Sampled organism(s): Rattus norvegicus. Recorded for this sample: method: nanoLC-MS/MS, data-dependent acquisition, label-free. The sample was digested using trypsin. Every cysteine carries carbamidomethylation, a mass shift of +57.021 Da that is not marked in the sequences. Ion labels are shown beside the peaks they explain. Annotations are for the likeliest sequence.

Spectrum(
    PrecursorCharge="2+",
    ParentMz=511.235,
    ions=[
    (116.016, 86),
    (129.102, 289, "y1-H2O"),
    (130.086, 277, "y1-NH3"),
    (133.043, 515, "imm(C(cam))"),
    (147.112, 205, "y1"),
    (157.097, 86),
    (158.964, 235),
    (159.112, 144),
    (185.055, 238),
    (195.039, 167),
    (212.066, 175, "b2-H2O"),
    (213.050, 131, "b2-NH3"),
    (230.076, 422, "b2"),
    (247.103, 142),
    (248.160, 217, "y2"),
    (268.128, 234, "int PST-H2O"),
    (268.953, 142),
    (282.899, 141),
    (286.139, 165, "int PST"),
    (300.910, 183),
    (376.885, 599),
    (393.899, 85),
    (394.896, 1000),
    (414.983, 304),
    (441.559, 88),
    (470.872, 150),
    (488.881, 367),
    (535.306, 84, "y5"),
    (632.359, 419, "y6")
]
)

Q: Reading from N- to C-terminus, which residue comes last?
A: That is lysine (K).

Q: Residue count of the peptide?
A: Residues: 9.

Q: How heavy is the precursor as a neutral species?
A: (m/z − 1.00728) × 2 = 1020.455 Da.

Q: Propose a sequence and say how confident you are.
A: DNCPSTVTK (prob. 99%)

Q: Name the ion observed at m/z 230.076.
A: The signal at m/z 230.076 is annotated b2: the first 2 residues (DN), charge 1+.

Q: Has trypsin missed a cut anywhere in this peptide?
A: None were missed.

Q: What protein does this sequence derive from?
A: Resistin-like gamma (Retnlg, G3V686), residues 43 to 51.